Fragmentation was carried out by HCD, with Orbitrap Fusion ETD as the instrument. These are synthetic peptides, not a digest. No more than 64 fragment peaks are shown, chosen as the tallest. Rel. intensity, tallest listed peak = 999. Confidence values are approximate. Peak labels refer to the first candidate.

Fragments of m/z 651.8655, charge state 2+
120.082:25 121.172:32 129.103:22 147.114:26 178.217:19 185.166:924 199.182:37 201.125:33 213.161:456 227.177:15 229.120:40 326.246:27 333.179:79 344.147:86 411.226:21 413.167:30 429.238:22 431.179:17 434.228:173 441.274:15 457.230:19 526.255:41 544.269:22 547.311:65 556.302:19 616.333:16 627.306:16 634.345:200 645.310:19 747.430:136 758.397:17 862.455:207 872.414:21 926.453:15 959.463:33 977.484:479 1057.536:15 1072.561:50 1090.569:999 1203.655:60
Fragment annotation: 147.114 = y1, 333.179 = y3, 434.228 = y4, 547.311 = y5, 634.345 = y6, 747.430 = y7, 862.455 = y8, 977.484 = y9, 1090.569 = y10, 1203.655 = y11, 213.161 = b2, 326.246 = b3, 441.274 = b4, 556.302 = b5, 129.103 = y1-H2O, 616.333 = y6-H2O, 1072.561 = y10-H2O, 185.166 = a2, 199.182 = IL-CO internal, 201.125 = LS internal, 227.177 = IL internal, 229.120 = LD internal, 344.147 = LDD internal, 429.238 = DLSL internal, 431.179 = DDLS internal, 457.230 = ILDD internal
Peptide call: VILDDLSLTGEK
ID confidence: 0.99
Next best: n/a
Elemental formula: C57H99N13O21
Monoisotopic mass: 1301.7078 Da
Share of listed intensity explained: 93%
Peptide ends: one end was not made by the enzyme
Stretches of unproven order: G10-E11